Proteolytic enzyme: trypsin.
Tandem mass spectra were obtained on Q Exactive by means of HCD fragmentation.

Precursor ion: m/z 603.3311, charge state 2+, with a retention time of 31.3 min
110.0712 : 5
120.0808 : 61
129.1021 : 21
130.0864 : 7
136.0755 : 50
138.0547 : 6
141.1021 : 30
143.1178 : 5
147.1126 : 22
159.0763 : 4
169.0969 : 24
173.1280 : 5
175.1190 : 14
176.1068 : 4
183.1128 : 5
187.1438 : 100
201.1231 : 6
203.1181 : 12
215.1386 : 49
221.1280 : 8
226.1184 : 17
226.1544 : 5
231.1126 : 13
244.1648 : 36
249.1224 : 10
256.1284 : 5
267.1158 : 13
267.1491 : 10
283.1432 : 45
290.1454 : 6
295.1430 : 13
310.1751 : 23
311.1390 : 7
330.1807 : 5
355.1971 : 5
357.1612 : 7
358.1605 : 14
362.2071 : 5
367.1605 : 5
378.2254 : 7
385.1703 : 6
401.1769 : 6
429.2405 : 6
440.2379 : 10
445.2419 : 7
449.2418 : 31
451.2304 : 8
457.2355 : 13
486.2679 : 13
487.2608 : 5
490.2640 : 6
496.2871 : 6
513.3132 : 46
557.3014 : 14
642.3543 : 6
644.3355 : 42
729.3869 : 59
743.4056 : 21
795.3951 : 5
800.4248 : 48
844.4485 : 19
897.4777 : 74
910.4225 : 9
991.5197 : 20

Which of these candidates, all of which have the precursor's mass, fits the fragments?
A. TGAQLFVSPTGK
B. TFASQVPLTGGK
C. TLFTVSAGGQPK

TLFTVSAGGQPK, labeled C. The number of matched b and y ions is 2 for A, 4 for B and 11 for C.

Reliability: 99%
Explained peaks:
187.14 a2
120.08 immonium F
215.14 b2
644.34 y7
244.16 y2
147.11 y1
743.41 y8
129.10 y1-H2O
991.52 y10
844.45 y9
557.30 y6
486.27 y5
130.09 y1-NH3
445.24 b4-H2O
429.24 y4
487.26 y10-H2O²⁺
226.15 y2-H2O
355.20 y3-NH3
362.21 b3